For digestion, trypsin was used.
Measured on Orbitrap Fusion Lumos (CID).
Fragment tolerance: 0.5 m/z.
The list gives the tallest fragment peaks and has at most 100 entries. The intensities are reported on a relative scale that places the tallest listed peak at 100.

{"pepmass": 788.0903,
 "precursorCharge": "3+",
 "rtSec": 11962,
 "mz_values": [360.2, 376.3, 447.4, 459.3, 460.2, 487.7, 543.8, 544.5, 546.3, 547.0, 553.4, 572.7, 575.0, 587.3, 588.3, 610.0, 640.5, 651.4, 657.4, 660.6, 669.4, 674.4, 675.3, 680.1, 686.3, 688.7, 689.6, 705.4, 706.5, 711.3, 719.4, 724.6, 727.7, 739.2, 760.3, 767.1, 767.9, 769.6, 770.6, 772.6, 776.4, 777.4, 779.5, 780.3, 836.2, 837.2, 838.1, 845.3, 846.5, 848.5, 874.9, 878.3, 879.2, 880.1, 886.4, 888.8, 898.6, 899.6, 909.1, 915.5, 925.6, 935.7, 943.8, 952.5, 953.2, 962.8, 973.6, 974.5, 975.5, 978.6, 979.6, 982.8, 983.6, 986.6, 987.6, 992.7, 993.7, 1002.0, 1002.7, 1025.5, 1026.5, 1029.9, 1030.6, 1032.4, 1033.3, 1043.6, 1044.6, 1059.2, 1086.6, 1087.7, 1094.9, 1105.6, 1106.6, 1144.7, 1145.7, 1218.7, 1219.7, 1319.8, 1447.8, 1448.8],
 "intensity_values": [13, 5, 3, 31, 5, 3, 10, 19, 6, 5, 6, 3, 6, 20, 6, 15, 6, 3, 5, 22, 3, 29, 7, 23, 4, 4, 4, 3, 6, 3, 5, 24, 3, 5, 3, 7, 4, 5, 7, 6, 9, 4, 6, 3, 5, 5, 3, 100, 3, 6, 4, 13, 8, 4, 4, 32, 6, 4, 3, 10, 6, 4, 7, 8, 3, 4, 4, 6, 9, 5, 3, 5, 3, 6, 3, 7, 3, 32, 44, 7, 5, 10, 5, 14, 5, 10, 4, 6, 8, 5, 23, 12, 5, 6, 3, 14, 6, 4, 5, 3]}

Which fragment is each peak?
845.3  b15++
1002.0  b18++
888.8  b16++
459.3  y4 or b3
674.4  y6
724.6  b13++
1094.9  b20++
680.1  b12-H2O++
660.6  b11++
587.3  y5
610.0  b10++
1218.7  b10
360.2  y3
1105.6  b9
915.5  y8
1043.6  y10
975.5  b8-NH3
952.5  y18++ or b17++
675.3  y6 iso1
974.5  b8-H2O
848.5  b6
986.6  y9
1144.7  y11
1219.7  b10 iso1
1106.6  b9 iso1
719.4  b5
1447.8  b13
1319.8  b11
1044.6  y10 iso1
987.6  y9 iso1
1145.7  y11 iso1
1448.8  b13 iso1

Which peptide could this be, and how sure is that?
  (tmt)-GGDFLEGSIITGAQLSQVNAR (confidence 99%)

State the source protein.
Peroxisomal acyl-coenzyme A oxidase 1 (Acox1, P07872), residues 571 to 591.

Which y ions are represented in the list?
y3, y5, y6, y8, y9, y10 and y11.

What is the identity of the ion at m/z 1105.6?
The peak at m/z 1105.6 belongs to b9, i.e. the first 9 residues (GGDFLEGSI), charge 1+.

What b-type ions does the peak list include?
b5, b6, b9, b10, b11, b13, b15, b16, b18 and b20.